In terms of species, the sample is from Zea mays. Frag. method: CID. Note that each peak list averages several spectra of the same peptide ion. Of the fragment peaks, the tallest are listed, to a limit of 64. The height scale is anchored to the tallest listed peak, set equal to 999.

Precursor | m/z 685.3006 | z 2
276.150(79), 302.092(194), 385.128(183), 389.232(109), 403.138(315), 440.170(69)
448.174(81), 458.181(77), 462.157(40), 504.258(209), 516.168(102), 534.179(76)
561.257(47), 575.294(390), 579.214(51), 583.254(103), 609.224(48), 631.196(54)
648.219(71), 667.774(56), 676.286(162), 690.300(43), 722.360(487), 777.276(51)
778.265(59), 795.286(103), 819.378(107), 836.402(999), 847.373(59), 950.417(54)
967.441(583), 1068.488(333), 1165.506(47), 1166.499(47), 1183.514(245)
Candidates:
1. DADTMNFADIEK [secure]
Modifications: none
Chemical formula: C57H88N14O23S
Bonds covered: 9 of 11
Ions assigned: 276.15 (y2); 389.23 (y3); 504.26 (y4); 575.29 (y5); 722.36 (y6); 836.40 (y7); 967.44 (y8); 1068.49 (y9); 1183.51 (y10); 302.09 (b3); 403.14 (b4); 534.18 (b5); 648.22 (b6); 795.29 (b7); 819.38 (y7-17); 950.42 (y8-17); 1165.51 (y10-18); 583.25 (y10-18^2+); 385.13 (b4-18); 516.17 (b5-18); 631.20 (b6-17); 777.28 (b7-18); 778.27 (b7-17); 676.29 (precursor-18^2+); 448.17 (int NFAD); 462.16 (int DTMN); 1166.50 (y10-18 13C)